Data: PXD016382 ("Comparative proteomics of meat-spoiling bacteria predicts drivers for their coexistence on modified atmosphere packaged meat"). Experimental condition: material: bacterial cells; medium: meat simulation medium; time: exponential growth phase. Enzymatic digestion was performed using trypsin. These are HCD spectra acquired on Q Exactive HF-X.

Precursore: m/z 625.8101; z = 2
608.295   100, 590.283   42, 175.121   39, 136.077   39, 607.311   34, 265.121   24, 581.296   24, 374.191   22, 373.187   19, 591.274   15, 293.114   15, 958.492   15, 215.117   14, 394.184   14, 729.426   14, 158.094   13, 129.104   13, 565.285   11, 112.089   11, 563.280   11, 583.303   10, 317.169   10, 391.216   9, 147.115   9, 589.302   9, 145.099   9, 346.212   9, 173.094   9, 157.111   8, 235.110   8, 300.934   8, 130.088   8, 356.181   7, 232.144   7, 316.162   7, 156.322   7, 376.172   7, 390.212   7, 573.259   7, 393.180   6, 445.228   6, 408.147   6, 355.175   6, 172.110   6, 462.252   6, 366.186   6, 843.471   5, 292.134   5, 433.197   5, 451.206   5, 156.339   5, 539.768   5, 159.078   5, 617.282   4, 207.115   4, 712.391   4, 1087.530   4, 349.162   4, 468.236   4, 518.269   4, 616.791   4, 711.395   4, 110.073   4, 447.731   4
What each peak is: 129.10 = y1-H2O; 130.09 = y1-NH3; 136.08 = immonium Y; 147.12 = y1; 265.12 = a2; 293.11 = b2; 408.15 = b3; 616.79 = prec-H2O++; 617.28 = prec-NH3++; 712.39 = y6-NH3; 729.43 = y6; 843.47 = y7; 958.49 = y8; 1087.53 = y9
Shortlist:
  YEDNPEDLKK - 90%
Modifications: none | Calculated monoisotopic mass: 1249.5826 Da | Share of listed intensity explained: 21% | Bond coverage: 5 of 9 | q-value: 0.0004 | Neutral mass: 1249.606 Da | Stretches of unproven order: P5-K9